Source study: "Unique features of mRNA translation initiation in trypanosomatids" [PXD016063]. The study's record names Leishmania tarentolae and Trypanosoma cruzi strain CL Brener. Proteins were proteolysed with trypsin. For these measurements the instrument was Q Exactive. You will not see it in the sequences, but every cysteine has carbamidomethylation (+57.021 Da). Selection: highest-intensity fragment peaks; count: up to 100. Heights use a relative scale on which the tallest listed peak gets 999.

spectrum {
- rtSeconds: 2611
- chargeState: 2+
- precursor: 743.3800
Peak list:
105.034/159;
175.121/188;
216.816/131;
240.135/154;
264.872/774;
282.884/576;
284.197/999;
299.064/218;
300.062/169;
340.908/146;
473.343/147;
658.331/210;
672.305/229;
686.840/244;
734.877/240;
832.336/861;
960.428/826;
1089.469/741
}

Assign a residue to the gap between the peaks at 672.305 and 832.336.
Taking the difference yields 160.031, in agreement with cysteine (C) with carbamidomethylation, residue mass 160.031.

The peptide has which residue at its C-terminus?
R = arginine.

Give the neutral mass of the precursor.
Take the m/z, subtract 1.00728, multiply what remains by 2, and you get 1484.745 Da.

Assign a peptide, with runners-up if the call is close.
{"LGLIEKCESSGHR": 0.99}

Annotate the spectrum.
284.197 is b3 | 832.336 is y7 | 960.428 is y8 | 1089.469 is y9 | 686.840 is y12 2+ | 734.877 is precursor-NH3 2+ | 672.305 is y6 | 658.331 is y11 2+ | 175.121 is y1

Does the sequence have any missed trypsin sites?
1 left uncut: after K6.

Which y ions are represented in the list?
y1, y6, y7, y8, y9, y11 and y12.

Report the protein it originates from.
Ribosomal protein S19, putative (Tc00.1047053510879.20, Q4DJY1, Trypanosoma cruzi), residues 127 to 139 (shared; other genes: 1).